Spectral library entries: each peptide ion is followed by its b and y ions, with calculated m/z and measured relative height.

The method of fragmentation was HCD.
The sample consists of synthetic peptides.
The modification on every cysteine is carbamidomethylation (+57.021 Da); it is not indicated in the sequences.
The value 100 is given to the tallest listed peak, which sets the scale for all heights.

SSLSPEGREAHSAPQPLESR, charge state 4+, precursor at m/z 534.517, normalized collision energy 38
(601.330 100) y5
(826.442 43) y7
(262.151 29) y2
(175.071 19) b2
(375.187 16) b4
(504.278 15) y4
(880.937 15) y16^2+
(391.194 14) y3
(175.119 13) y1
(301.169 9) y5^2+
(897.479 8) y8
(984.511 8) y9
(413.725 7) y7^2+
(729.389 7) y6
(576.276 5) b11^2+
(924.453 5) y17^2+
(288.155 4) b3
(512.246 4) b15^3+
(619.792 4) b12^2+
(655.310 4) b13^2+
(767.890 4) y14^2+
(625.306 3) b18^3+
(1014.485 3) b10
(582.292 2) b17^3+
(872.934 2) b17^2+
(937.456 1) b18^2+

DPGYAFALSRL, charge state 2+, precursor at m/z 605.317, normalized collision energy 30
(777.462 100) y7
(706.425 59) y6
(270.108 53) b3
(559.356 31) y5
(997.547 30) y9
(213.087 29) b2
(504.209 22) b5
(940.525 20) y8
(433.172 18) b4
(488.319 14) y4
(547.803 13) y10^2+
(375.235 11) y3
(651.277 6) b6
(539.769 3) b10^2+
(722.314 3) b7
(288.203 1) y2

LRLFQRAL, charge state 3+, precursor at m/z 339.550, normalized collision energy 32
(270.192 100) b2
(487.299 78) y4
(383.277 39) b3
(359.240 36) y3
(452.280 34) y7^2+
(132.102 22) y1
(634.367 22) y5
(407.756 19) b6^2+
(530.345 9) b4
(203.139 7) y2
(658.404 7) b5
(747.451 7) y6

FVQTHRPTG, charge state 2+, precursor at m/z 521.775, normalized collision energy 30
(796.406 100) y7
(668.347 77) y6
(398.707 46) y7^2+
(448.241 35) y8^2+
(567.300 34) y5
(247.144 33) b2
(274.140 23) y3
(430.241 23) y4
(769.410 18) b6
(375.203 13) b3
(334.677 6) y6^2+

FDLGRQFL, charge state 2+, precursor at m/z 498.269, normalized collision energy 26
(733.436 100) y6
(620.352 79) y5
(848.462 65) y7
(263.103 60) b2
(367.221 24) y6^2+
(717.368 22) b6
(864.436 20) b7
(279.170 15) y2
(132.102 11) y1
(376.187 10) b3
(432.722 10) b7^2+
(359.188 8) b6^2+
(589.309 5) b5
(563.330 4) y4
(424.735 3) y7^2+

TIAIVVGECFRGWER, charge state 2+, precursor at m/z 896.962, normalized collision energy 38
(286.176 100) b3
(215.139 64) b2
(175.119 38) y1
(399.260 22) b4
(547.262 16) y4
(789.896 14) y13^2+
(505.735 9) y7^2+
(1139.505 9) y8
(1295.595 9) y10
(754.377 7) y12^2+
(1196.527 7) y9
(1618.805 7) b14
(648.301 6) y10^2+
(498.329 5) b5
(598.767 5) y9^2+
(697.835 5) y11^2+
(846.438 4) y14^2+
(1394.663 4) y11
(304.162 3) y2
(1010.463 3) y7
(1578.785 3) y13
(703.363 2) y5
(1246.661 2) b11
(1303.683 2) b12
(1489.762 2) b13
(1507.747 2) y12
(490.241 1) y3

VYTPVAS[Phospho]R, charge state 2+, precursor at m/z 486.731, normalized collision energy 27
(263.139 100) b2
(609.276 88) y5
(710.323 50) y6
(364.187 37) b3
(355.665 22) y6^2+
(305.141 19) y5^2+
(175.119 12) y1
(873.387 9) y7
(512.223 7) y4

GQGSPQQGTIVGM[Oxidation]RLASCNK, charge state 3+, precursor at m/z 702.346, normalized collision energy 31
(888.448 100) y16^2+
(960.475 42) y18^2+
(186.087 37) b2
(711.863 29) y13^2+
(775.893 27) y14^2+
(243.109 12) b3
(839.922 11) y15^2+
(330.141 10) b4
(931.964 9) y17^2+
(508.218 8) y4
(1052.498 7) y9
(147.113 6) y1
(526.752 6) y9^2+
(576.287 6) y10^2+
(799.409 5) b16^2+
(632.829 4) y11^2+
(683.352 4) y12^2+
(1151.566 4) y10
(261.156 3) y2
(421.186 3) y3
(579.255 3) y5
(848.441 3) y7
(498.242 2) y8^2+
(692.340 2) y6
(1053.532 1) b11
(1264.650 1) y11
(1422.719 1) y13